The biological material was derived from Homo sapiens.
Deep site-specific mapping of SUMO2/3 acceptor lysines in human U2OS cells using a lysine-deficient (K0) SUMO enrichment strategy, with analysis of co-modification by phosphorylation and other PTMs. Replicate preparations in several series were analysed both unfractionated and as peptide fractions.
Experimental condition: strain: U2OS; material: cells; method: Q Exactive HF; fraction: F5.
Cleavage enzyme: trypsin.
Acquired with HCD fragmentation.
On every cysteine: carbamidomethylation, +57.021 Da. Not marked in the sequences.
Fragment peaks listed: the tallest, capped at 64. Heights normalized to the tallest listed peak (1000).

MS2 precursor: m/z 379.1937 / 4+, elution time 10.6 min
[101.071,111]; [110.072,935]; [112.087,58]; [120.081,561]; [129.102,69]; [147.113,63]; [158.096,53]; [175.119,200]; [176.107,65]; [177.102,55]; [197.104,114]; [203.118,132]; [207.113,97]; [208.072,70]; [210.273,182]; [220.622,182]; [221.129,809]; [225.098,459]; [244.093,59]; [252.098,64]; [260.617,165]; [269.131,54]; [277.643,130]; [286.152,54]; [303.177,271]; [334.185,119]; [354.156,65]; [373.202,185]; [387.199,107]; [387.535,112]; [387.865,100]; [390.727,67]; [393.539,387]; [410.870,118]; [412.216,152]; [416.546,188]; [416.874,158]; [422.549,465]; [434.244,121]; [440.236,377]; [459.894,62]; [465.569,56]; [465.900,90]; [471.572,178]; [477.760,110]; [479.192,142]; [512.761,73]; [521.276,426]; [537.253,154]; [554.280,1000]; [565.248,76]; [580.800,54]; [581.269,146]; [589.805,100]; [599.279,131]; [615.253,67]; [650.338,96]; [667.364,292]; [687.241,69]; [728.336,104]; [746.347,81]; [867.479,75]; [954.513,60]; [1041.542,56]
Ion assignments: 554.280 (y4), 110.072 (Imm-H), 221.129 (a2), 120.081 (Imm-F), 422.549 (y11+++), 225.098 (internal-SH), 521.276 (y9++), 393.539 (y10+++), 440.236 (y3), 667.364 (y5), 303.177 (y2), 175.119 (y1), 220.622 (y3++), 471.572 (y12+++), 537.253 (y4-NH3), 277.643 (y4++), 434.244 (y7++), 334.185 (y5++), 197.104 (internal-SH-CO), 101.071 (Imm-Q), 477.760 (y8++), 589.805 (y10++), 650.338 (y5-NH3), 867.479 (y7), 512.761 (y9-NH3++), 390.727 (y6++), 954.513 (y8), 112.087 (Imm-R-NH3), 1041.542 (y9), 286.152 (y2-NH3), 269.131 (y4-NH3++), 580.800 (y10-H2O++)
Sequence: TFSHSSSLINHQR [99%]
PTMs: none
Elemental formula: C64H100N22O21
Mass error: +1.6 ppm
Intensity explained: 71%
Bonds covered: 12 of 12
Protein: Zinc finger protein 287 (ZNF287, Q9HBT7)
Residues: 488-500
Protein's organism: Homo sapiens
Order not shown by the fragments: none